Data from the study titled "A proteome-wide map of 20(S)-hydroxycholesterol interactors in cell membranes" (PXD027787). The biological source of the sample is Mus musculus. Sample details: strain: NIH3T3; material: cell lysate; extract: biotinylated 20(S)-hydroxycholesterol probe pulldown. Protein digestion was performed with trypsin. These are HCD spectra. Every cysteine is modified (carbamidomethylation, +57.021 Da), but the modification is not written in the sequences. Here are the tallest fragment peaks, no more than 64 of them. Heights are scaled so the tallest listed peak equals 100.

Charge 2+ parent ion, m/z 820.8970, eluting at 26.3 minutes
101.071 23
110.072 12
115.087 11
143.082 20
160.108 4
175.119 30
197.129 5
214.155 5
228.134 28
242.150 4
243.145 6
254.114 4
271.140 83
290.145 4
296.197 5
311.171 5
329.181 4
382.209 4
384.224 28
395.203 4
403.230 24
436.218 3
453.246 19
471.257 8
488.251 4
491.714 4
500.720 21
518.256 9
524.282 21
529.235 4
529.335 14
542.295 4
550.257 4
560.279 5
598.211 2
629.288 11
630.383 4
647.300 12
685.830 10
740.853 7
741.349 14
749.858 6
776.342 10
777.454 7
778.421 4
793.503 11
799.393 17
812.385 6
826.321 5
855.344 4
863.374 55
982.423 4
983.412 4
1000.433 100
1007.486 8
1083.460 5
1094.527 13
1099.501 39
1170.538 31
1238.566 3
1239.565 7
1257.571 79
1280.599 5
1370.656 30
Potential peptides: {"(carb)-VQISAVHSEEDIDR": "85%", "other": "15%"}
Calculated mass: 1639.7802 Da
Precursor mass error: -0.4 ppm
Matched intensity: 83%
Taxon: Mus musculus
Stretches of unproven order: none
Assignments:
101.071 23 imm. Q
110.072 12 imm. H
115.087 11 a1
143.082 20 b1
160.108 4 ?
175.119 30 y1
197.129 5 ?
214.155 5 QI-CO internal
228.134 28 ?
242.150 4 QI internal
243.145 6 a2
254.114 4 b2-NH3
271.140 83 b2
290.145 4 y2
296.197 5 ?
311.171 5 QIS-H2O internal
329.181 4 QIS internal
382.209 4 ?
384.224 28 b3
395.203 4 SAVH internal
403.230 24 y3
436.218 3 ?
453.246 19 b4-H2O
471.257 8 b4
488.251 4 ?
491.714 4 y8-H2O++
500.720 21 y8++
518.256 9 y4
524.282 21 b5-H2O
529.235 4 ?
529.335 14 ?
542.295 4 b5
550.257 4 y9++
560.279 5 ?
598.211 2 ?
629.288 11 y11++
630.383 4 ?
647.300 12 y5
685.830 10 y12++
740.853 7 y13-H2O++
741.349 14 y13-NH3++
749.858 6 y13++
776.342 10 y6
777.454 7 ?
778.421 4 b7
793.503 11 ?
799.393 17 ?
812.385 6 parent-NH3++
826.321 5 ?
855.344 4 ?
863.374 55 y7
982.423 4 y8-H2O
983.412 4 y8-NH3
1000.433 100 y8
1007.486 8 ?
1083.460 5 ?
1094.527 13 ?
1099.501 39 y9
1170.538 31 y10
1238.566 3 b11
1239.565 7 y11-H2O
1257.571 79 y11
1280.599 5 ?
1370.656 30 y12